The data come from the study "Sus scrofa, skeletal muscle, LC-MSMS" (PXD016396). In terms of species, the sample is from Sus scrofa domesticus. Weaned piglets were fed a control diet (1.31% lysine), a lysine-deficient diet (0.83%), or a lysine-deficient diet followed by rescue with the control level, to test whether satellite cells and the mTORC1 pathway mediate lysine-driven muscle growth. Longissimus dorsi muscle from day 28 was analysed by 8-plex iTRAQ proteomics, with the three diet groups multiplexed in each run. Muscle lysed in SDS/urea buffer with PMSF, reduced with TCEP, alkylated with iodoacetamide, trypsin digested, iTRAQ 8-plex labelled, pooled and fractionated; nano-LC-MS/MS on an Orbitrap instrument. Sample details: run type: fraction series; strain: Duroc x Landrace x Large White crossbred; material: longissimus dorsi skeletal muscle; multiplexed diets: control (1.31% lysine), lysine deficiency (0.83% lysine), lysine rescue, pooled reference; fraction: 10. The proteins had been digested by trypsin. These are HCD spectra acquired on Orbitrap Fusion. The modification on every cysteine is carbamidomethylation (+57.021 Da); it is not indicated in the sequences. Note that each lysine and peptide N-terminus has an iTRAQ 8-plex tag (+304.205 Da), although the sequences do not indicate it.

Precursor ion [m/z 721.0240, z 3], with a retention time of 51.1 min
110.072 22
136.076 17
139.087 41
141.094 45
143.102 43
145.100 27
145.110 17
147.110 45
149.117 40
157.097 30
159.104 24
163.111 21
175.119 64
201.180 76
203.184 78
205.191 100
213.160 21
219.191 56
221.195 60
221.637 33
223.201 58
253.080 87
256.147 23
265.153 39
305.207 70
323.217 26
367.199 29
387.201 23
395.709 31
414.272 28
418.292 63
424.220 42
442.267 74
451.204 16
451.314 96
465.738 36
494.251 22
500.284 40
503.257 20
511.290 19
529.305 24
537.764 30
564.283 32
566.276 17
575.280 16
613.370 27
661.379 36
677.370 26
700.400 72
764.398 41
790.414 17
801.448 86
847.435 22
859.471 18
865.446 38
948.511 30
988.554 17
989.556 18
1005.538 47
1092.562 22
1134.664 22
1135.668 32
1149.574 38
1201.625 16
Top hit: HSFGGGTGSGFTSLLM(ox)ER
Match confidence: firm
Next best: none close
Theoretical neutral mass: 2160.0577 Da | Bond coverage: 13 of 17 | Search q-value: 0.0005 | Order taken from the database: F3-G4, T7-G8, S9-G10, M16-E17
Ion assignments:
110.072 22 "imm H"
136.076 17 "unknown"
139.087 41 "unknown"
141.094 45 "unknown"
143.102 43 "unknown"
145.100 27 "unknown"
145.110 17 "unknown"
147.110 45 "unknown"
149.117 40 "unknown"
157.097 30 "unknown"
159.104 24 "unknown"
163.111 21 "unknown"
175.119 64 "y1"
201.180 76 "unknown"
203.184 78 "unknown"
205.191 100 "unknown"
213.160 21 "unknown"
219.191 56 "unknown"
221.195 60 "unknown"
221.637 33 "b1(2+)"
223.201 58 "unknown"
253.080 87 "unknown"
256.147 23 "b2-18(2+)"
265.153 39 "b2(2+)"
305.207 70 "unknown"
323.217 26 "unknown"
367.199 29 "b4(2+)"
387.201 23 "y3-64"
395.709 31 "b5(2+)"
414.272 28 "a1"
418.292 63 "unknown"
424.220 42 "b6(2+)"
442.267 74 "b1"
451.204 16 "y3"
451.314 96 "unknown"
465.738 36 "b7-18(2+)"
494.251 22 "b8-18(2+)"
500.284 40 "y4-64"
503.257 20 "b8(2+)"
511.290 19 "b2-18"
529.305 24 "b2"
537.764 30 "b9-18(2+)"
564.283 32 "y4"
566.276 17 "b10-18(2+)"
575.280 16 "b10(2+)"
613.370 27 "y5-64"
661.379 36 "unknown"
677.370 26 "y5"
700.400 72 "y6-64"
764.398 41 "y6"
790.414 17 "b5"
801.448 86 "y7-64"
847.435 22 "b6"
859.471 18 "unknown"
865.446 38 "y7"
948.511 30 "y8-64"
988.554 17 "unknown"
989.556 18 "unknown"
1005.538 47 "y9-64"
1092.562 22 "y10-64"
1134.664 22 "unknown"
1135.668 32 "unknown"
1149.574 38 "b10"
1201.625 16 "unknown"